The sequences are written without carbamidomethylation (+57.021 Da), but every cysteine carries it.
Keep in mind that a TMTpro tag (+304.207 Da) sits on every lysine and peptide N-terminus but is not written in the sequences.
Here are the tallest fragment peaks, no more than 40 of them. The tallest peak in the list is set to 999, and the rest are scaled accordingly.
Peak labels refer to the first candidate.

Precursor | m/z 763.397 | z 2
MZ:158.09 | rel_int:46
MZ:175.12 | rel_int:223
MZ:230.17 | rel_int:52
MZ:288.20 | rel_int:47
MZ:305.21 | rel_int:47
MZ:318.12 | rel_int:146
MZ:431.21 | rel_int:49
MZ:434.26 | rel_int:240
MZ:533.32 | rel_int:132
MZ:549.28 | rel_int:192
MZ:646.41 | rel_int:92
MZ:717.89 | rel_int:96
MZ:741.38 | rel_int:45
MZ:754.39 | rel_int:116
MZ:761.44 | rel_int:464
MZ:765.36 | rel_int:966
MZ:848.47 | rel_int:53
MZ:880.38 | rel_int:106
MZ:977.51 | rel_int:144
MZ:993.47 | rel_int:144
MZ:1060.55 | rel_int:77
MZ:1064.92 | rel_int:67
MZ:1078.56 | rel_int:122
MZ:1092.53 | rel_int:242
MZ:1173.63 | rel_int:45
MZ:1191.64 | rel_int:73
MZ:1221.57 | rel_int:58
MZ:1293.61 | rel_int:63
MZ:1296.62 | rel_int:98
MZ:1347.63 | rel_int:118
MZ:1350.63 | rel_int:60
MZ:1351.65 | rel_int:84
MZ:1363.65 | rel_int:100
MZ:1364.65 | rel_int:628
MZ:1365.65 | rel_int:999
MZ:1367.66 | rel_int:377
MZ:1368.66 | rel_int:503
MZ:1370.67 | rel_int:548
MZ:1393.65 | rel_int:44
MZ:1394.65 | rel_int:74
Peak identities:
765.36 → y6
761.44 → b4
1092.53 → y9
434.26 → b1
175.12 → y1
549.28 → y4
318.12 → y2-NH3
977.51 → b6
993.47 → y8
533.32 → b2
1078.56 → b7
754.39 → prec-H2O++
880.38 → y7
646.41 → b3
1060.55 → b7-H2O
1191.64 → b8
848.47 → b5
431.21 → y3-NH3
305.21 → cleaved tag
158.09 → y1-NH3
1173.63 → b8-H2O
Candidate peptides:
  EVLDSETLCR (99%)
Modifications: only the fixed ones
Calculated monoisotopic mass: 1524.7778 Da
Matched intensity: 48%
Bonds covered: 9 of 9
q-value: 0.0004
Source protein: Serine/threonine-protein kinase STK11 (Stk11, Q9WTK7)
Taxon: Mus musculus
Precursor neutral mass: 1524.779 Da
Residues the ladder does not order: none

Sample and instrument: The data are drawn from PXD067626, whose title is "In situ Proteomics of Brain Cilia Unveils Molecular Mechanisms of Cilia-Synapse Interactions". Organism(s): Mus musculus. Sample conditions: extract: streptavidin-enriched biotinylated proteins; fraction: fraction 1. Protein digestion was performed with trypsin. Precursors were fragmented using HCD.